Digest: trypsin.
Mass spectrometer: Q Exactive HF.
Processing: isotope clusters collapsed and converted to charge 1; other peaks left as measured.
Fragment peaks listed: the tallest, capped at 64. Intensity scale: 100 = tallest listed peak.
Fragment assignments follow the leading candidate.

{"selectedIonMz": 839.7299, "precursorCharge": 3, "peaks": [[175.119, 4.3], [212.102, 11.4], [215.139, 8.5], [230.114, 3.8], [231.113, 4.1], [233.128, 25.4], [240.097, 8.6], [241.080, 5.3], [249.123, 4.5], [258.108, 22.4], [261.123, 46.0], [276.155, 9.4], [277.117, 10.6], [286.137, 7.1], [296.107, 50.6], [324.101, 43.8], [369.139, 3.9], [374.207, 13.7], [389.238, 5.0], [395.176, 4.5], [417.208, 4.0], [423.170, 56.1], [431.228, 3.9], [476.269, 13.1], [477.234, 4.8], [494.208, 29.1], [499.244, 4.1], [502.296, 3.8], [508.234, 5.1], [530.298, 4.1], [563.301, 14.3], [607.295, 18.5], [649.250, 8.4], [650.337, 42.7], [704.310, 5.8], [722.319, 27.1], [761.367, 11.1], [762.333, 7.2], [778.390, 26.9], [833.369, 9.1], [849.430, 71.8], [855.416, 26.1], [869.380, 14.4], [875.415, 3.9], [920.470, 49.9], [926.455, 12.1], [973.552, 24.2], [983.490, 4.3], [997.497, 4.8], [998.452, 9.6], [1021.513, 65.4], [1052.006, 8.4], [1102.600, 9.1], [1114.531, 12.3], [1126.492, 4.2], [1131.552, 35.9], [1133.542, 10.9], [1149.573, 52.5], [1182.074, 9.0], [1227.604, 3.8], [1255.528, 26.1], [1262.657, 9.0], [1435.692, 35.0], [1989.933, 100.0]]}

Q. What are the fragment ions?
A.
y2 276.16
y3 389.24
y4 476.27
y5 563.30
y6 650.34
y7 778.39
y8 849.43
y9 920.47
y10 1021.51
y11 1149.57
y12 1262.66
b2 324.10
b3 423.17
b4 494.21
b5 607.30
b6 722.32
b7 869.38
b9 1126.49
b10 1255.53
y7-17 761.37
y11-18 1131.55
b6-18 704.31
a2 296.11
a3 395.18
QT-18 internal 212.10
QT internal 230.11
EQ-18 internal 240.10
FE-28 internal 249.12
EQ internal 258.11
FE internal 277.12

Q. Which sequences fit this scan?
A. C[Carbamidomethyl]YVALDFEQEIQTAAQSSSLEK
Chance of being right: 0.99

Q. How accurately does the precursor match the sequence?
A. The calculated m/z is 839.7320, so the error is -2.5 ppm.

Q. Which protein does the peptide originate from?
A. Actin (VDGE_20590, A0A444S7D1), residues 217 to 238; the same sequence is also encoded elsewhere (other genes: 1).